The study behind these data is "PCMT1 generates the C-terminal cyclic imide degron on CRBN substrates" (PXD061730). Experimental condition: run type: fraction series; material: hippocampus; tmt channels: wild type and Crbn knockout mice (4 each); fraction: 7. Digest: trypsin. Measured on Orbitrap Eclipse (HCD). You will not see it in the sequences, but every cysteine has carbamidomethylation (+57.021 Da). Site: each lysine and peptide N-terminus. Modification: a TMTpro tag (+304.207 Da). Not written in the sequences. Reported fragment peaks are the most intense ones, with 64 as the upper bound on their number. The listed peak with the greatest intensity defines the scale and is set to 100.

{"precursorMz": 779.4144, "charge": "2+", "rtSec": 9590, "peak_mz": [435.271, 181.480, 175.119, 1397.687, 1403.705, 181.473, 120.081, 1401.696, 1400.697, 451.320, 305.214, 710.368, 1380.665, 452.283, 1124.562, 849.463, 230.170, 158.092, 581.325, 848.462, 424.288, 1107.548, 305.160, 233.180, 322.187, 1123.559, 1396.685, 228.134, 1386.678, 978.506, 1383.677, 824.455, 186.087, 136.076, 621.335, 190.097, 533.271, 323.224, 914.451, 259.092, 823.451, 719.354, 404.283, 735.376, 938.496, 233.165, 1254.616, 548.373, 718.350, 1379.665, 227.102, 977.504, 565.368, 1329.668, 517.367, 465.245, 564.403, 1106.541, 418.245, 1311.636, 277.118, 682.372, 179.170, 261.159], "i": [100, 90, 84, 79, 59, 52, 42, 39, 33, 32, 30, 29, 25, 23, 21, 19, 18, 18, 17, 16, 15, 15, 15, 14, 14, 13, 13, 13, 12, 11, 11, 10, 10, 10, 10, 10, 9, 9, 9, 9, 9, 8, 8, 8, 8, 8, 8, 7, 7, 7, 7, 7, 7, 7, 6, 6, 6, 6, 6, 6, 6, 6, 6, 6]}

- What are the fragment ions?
  120.081 = imm. F, 158.092 = y1-NH3, 175.119 = y1, 305.160 = y2-NH3, 305.214 = intact tag, 322.187 = y2, 418.245 = y3-NH3, 424.288 = a1, 435.271 = y3, 452.283 = b1, 533.271 = y4-NH3, 581.325 = b2, 621.335 = y5, 682.372 = a3, 710.368 = b3, 718.350 = y6-NH3, 735.376 = y6, 823.451 = b4, 848.462 = y7, 977.504 = y8, 1106.541 = y9, 1123.559 = b7

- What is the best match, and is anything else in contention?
  FEELNADLFR (confidence 0.99)

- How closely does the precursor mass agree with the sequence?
  The expected m/z is 779.4153, making the error -1.1 ppm.

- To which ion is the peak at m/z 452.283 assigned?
  m/z: 452.283 | Ion: b1 | Description: the first residue (F), charge 1+

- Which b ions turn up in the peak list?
  b1, b2, b3, b4 and b7.

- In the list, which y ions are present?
  y1, y2, y3, y5, y6, y7, y8 and y9.